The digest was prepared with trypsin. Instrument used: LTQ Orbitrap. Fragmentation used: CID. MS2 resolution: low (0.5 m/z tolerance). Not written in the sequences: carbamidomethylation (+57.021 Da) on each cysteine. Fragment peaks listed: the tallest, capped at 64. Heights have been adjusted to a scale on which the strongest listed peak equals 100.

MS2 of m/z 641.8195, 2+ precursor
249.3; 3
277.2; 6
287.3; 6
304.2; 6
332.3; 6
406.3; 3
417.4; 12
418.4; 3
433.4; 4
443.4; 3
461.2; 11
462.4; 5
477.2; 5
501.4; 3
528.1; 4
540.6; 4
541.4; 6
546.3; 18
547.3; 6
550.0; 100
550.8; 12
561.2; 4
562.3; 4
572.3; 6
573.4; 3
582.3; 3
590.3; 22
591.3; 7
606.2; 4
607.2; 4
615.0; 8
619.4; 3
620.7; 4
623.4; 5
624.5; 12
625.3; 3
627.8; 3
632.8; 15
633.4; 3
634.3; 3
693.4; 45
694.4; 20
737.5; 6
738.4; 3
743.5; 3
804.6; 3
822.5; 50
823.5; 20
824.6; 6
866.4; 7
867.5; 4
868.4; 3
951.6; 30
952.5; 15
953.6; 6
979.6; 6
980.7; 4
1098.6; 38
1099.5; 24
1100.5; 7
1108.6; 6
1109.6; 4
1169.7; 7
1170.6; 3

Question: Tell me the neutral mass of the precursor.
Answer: Mass (neutral) 1281.624 Da, computed as (m/z − 1.00728) × 2.

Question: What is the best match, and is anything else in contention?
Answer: LAFEEFELER
Probability correct: 99%

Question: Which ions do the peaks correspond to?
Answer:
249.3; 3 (n/a)
277.2; 6 (n/a)
287.3; 6 (y2-NH3)
304.2; 6 (n/a)
332.3; 6 (b3)
406.3; 3 (n/a)
417.4; 12 (y3)
418.4; 3 (y3+i)
433.4; 4 (a4)
443.4; 3 (b4-H2O)
461.2; 11 (b4)
462.4; 5 (n/a)
477.2; 5 (n/a)
501.4; 3 (n/a)
528.1; 4 (n/a)
540.6; 4 (n/a)
541.4; 6 (n/a)
546.3; 18 (y4)
547.3; 6 (y4+i)
550.0; 100 (y8^2)
550.8; 12 (n/a)
561.2; 4 (n/a)
562.3; 4 (n/a)
572.3; 6 (b5-H2O)
573.4; 3 (b5-H2O+i)
582.3; 3 (n/a)
590.3; 22 (b5)
591.3; 7 (b5+i)
606.2; 4 (n/a)
607.2; 4 (n/a)
615.0; 8 (n/a)
619.4; 3 (n/a)
620.7; 4 (n/a)
623.4; 5 (n/a)
624.5; 12 (n/a)
625.3; 3 (n/a)
627.8; 3 (n/a)
632.8; 15 (parent-H2O^2)
633.4; 3 (n/a)
634.3; 3 (n/a)
693.4; 45 (y5)
694.4; 20 (y5+i)
737.5; 6 (b6)
738.4; 3 (b6+i)
743.5; 3 (n/a)
804.6; 3 (n/a)
822.5; 50 (y6)
823.5; 20 (y6+i)
824.6; 6 (n/a)
866.4; 7 (b7)
867.5; 4 (b7+i)
868.4; 3 (n/a)
951.6; 30 (y7)
952.5; 15 (y7+i)
953.6; 6 (n/a)
979.6; 6 (b8)
980.7; 4 (b8+i)
1098.6; 38 (y8)
1099.5; 24 (y8+i)
1100.5; 7 (n/a)
1108.6; 6 (b9)
1109.6; 4 (b9+i)
1169.7; 7 (y9)
1170.6; 3 (y9+i)

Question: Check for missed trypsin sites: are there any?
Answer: Missed sites: 0.

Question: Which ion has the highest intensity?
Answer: It is y8^2 at m/z 550.0: the last 8 residues (FEEFELER), charge 2+.

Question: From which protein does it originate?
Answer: CUB and sushi domain-containing protein 1 (Csmd1, Q923L3), residues 452 to 461.